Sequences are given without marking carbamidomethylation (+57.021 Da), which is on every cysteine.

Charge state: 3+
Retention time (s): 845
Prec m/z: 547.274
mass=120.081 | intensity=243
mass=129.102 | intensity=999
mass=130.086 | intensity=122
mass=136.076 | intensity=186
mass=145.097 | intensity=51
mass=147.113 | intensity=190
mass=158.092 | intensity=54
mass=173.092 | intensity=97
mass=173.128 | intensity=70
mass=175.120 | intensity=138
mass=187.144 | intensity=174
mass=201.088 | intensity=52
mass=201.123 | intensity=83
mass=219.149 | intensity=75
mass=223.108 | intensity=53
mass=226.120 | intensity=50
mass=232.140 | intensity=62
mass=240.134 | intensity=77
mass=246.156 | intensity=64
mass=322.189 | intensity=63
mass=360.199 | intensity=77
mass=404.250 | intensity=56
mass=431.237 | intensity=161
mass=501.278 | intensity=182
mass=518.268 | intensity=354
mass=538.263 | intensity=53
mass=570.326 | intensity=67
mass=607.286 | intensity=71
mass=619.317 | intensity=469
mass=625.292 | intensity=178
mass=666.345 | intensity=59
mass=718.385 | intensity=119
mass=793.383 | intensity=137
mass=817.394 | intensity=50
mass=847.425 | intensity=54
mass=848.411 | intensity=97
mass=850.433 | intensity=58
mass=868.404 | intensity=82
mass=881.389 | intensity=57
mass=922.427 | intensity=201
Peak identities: y1 = 147.113; y3 = 404.250; y5 = 666.345; y7 = 868.404; b5 = 570.326; y1-H2O = 129.102; y1-NH3 = 130.086; b2-NH3 = 240.134; b2-H2O²⁺ = 120.081
Match: KQIAETTSDFDKEK
Probability correct: 90%
Also possible: none in contention
Modifications: none
Elemental formula: C70H114N18O27
Calculated monoisotopic mass: 1638.8101 Da
Explained intensity: 35%
Neutral mass: 1638.800 Da

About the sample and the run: The proteins underwent trypsin digestion. Instrument and fragmentation method: Q Exactive HF, HCD.